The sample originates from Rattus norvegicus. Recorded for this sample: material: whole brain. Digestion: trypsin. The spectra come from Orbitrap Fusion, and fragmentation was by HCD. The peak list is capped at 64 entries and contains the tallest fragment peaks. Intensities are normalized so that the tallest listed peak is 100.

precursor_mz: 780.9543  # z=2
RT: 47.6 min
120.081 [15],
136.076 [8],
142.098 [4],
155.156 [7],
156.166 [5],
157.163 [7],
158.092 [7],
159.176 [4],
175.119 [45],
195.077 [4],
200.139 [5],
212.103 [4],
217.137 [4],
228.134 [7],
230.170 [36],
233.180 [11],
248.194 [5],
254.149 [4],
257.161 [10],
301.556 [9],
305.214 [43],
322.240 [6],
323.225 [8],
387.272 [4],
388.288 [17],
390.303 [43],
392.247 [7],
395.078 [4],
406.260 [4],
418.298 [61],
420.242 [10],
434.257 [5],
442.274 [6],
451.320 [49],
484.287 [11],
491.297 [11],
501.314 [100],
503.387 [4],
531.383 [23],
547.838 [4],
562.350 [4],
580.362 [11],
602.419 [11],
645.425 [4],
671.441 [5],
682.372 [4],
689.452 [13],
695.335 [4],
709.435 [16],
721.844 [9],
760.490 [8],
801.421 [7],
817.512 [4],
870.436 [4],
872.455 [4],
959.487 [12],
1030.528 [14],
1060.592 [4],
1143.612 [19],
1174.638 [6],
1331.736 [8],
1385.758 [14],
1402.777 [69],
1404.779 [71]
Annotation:
  175.12 y1
  387.27 y3
  501.31 y4
  801.42 y7
  872.46 y8
  959.49 y9
  1030.53 y10
  1143.61 y11
  418.30 b1
  531.38 b2
  602.42 b3
  689.45 b4
  760.49 b5
  817.51 b6
  1060.59 b8
  1174.64 b9
  158.09 y1-NH3
  257.16 y2-NH3
  484.29 y4-NH3
  671.44 b4-H2O
  390.30 a1
  503.39 a2
  200.14 internal NI-CO
  228.13 internal NI
  305.21 tag ion
Match: [TMTpro]-LLASAGQDNIVR [very strong, 99%]
Modifications: a TMTpro tag on the N-terminus; Molecular formula: C61[13C]7H118N18[15N]2O21; Calculated mass: 1559.8956 Da; Precursor mass error: -1.0 ppm; Source protein: WD repeat-containing protein 44 (Wdr44, Q9R037); Protein positions: 520-531; Species: Rattus norvegicus; Neutral mass: 1559.894 Da; Order not shown by the fragments: Q7-D8, I10-V11